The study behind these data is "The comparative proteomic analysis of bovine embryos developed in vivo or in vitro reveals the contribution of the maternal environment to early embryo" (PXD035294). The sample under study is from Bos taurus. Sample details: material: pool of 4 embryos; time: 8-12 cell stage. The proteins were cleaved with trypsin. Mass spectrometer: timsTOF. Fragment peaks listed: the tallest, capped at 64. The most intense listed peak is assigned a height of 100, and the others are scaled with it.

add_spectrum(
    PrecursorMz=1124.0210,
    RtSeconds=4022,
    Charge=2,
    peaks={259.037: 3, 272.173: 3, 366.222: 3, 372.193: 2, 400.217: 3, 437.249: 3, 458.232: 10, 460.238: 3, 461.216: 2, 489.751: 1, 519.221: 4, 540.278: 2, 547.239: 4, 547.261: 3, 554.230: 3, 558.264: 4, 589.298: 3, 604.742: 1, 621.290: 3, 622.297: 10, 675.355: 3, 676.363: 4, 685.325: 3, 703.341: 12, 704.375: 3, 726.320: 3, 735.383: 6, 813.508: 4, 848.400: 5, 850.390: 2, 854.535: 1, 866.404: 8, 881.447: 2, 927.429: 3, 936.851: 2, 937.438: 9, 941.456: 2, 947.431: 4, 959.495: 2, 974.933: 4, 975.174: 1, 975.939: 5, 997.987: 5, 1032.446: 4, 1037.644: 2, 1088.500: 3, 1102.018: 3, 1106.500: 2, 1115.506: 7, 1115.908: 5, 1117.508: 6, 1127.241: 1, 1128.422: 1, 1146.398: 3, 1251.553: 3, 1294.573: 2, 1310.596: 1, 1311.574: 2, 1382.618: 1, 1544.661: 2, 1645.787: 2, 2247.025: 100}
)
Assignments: 272.173: y2 +PR, 458.232: y4 +GE, 621.290: y5 +Y, 881.447: y7 +FI, 1310.596: y11, 974.933: y17²⁺, 1088.500: y19²⁺ +LN, 400.217: b4, 703.341: b7 +M(+15.99)GV, 866.404: b8 +Y, 937.438: b9 +A, 1251.553: b12 +GQE, 540.278: b6-CH4SO, 685.325: b7-H2O, 848.400: b8-H2O, 1115.506: p-NH3²⁺, 2247.025: p
Candidates, best first:
1) ALNTM(+15.99)GVYAGQEDFIYGEPR (99%)
Mods: oxidation on M5
Formula: C99H147N25O33S
Theoretical neutral mass: 2246.0314 Da
Bonds covered: 11 of 19
Protein: MAGE domain-containing protein (LOC508073, G3MYS0)
Residues: 235-254
Organism: Bos taurus
Neutral mass: 2246.027 Da